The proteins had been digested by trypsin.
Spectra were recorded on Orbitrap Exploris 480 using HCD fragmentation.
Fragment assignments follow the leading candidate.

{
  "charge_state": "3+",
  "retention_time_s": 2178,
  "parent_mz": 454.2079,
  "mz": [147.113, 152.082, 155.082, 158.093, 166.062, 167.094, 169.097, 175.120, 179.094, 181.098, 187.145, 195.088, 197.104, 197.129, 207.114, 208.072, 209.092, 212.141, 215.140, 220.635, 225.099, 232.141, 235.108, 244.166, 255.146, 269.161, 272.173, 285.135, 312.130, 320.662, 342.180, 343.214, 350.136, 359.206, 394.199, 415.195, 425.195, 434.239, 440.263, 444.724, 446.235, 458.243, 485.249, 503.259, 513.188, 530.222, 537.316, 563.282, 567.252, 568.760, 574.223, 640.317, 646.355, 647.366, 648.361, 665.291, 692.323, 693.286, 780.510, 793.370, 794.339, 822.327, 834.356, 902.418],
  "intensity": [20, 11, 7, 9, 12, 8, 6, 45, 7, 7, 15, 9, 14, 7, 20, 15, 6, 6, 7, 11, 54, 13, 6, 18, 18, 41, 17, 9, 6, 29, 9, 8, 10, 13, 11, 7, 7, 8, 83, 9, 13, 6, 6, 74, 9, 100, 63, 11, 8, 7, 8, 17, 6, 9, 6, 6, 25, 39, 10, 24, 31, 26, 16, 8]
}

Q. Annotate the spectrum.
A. 175.120 (y1 +R), 359.206 (y3 +PS), 446.235 (y4 +S), 503.259 (y5 +G), 640.317 (y6 +H), 320.662 (y6++), 394.199 (y7++ +F), 902.418 (y8 +D), 568.760 (y10++ +SF), 425.195 (y11+++ +H), 225.099 (b2 +SH), 312.130 (b3 +S), 574.223 (b5 +FD), 158.093 (y1-NH3), 342.180 (y3-NH3), 485.249 (y5-H2O), 197.104 (a2), 350.136 (SFD internal)

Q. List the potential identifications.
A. SHSFDFHGSPSR, high
Likely co-fragmented peptide: REEDYEPPAPR (3+, m/z 453.55): 272.173 (y2), 415.195 (b3), 440.263 (y4), 530.222 (b4), 537.316 (y5), 693.286 (b5), 822.327 (b6)